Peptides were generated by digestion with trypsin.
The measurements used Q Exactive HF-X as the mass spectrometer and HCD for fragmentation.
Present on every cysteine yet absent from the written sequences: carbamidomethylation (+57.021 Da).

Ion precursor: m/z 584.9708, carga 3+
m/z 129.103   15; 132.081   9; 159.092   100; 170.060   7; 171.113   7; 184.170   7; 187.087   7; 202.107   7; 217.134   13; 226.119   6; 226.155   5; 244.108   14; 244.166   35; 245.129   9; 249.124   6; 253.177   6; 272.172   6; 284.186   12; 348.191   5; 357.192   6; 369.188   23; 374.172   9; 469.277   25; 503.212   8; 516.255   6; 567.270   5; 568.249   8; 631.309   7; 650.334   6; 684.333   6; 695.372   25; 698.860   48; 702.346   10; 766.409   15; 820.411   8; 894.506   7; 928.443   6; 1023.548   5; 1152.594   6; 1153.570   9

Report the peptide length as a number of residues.
15 residues.

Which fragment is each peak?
{"129.103": "y(1)-H2O", "159.092": "Imm-W", "171.113": "b(2)", "217.134": "int PF-CO", "226.119": "int PQ", "226.155": "y(2)-H2O", "244.108": "int GW", "244.166": "y(2)", "245.129": "int PF", "348.191": "y(6)++", "357.192": "b(3)", "374.172": "int PFE", "469.277": "y(4)", "503.212": "int PFEE", "631.309": "int PFEEK", "650.334": "y(11)++", "695.372": "y(6)", "698.860": "y(12)++", "702.346": "int PFEEKA", "766.409": "y(7)", "820.411": "y(14)++", "894.506": "y(8)", "1023.548": "y(9)", "1152.594": "y(10)"}

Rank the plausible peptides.
1) IGWPFEEKAPEPQPK (high, 99%)

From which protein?
Uncharacterized protein (Esi_0010_0114, D8LC15), residues 109 to 123.

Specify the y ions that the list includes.
y2, y4, y6, y7, y8, y9, y10, y11, y12 and y14.